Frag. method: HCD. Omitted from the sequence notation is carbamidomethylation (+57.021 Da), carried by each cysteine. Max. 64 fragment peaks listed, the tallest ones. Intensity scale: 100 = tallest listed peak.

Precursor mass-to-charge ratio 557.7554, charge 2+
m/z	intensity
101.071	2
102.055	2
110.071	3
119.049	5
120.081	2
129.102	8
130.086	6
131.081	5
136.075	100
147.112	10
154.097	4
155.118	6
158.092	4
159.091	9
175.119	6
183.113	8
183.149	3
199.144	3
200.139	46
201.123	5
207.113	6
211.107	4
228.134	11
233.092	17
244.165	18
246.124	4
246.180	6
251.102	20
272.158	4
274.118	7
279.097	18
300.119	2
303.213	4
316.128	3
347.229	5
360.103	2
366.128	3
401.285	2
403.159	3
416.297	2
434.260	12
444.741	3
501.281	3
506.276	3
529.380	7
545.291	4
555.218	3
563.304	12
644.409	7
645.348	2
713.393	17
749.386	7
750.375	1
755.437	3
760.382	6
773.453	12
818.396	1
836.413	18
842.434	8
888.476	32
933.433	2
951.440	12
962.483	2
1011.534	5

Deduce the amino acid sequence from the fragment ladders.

Precursor record: m/z 557.7554 | charge 2+ | neutral mass 1113.496 Da.

Reading the y ions from the C-terminus, with water plus a proton (19.018) as the start:
y1 147.112: +128.094 = K
y2 246.180: +99.068 = V
y3 347.229: +101.049 = T
y4 434.260: +87.031 = S
y5 563.304: +129.044 = E
y6 749.386: +186.082 = W
y7 836.413: +87.027 = S
y8 951.440: +115.027 = D
The last y ion falls 163.06 short of MH+, which corresponds to Y

b series, read from the N-terminus, beginning at a proton (1.007):
b2 279.097: +278.090 = maybe D + Y, or F + M, or M + M(+15.99); order not shown
b3 366.128: +87.031 = S

The matching peptide is YDSWESTVK; 1113.498 Da is its calculated mass.

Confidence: high
Explained peaks: 147.112 y1 +K, 246.180 y2 +V, 347.229 y3 +T, 434.260 y4 +S, 563.304 y5 +E, 749.386 y6 +W, 836.413 y7 +S, 951.440 y8 +D, 279.097 b2 +YD, 366.128 b3 +S, 129.102 y1-H2O, 130.086 y1-NH3, 545.291 y5-H2O, 818.396 y7-H2O, 933.433 y8-H2O, 251.102 a2, 183.113 internal-TV-H2O, 201.123 internal-TV, 246.124 internal-SW-CO, 274.118 internal-SW, 316.128 internal-WE, 403.159 internal-SWE, 102.055 E immonium, 136.075 Y immonium, 159.091 W immonium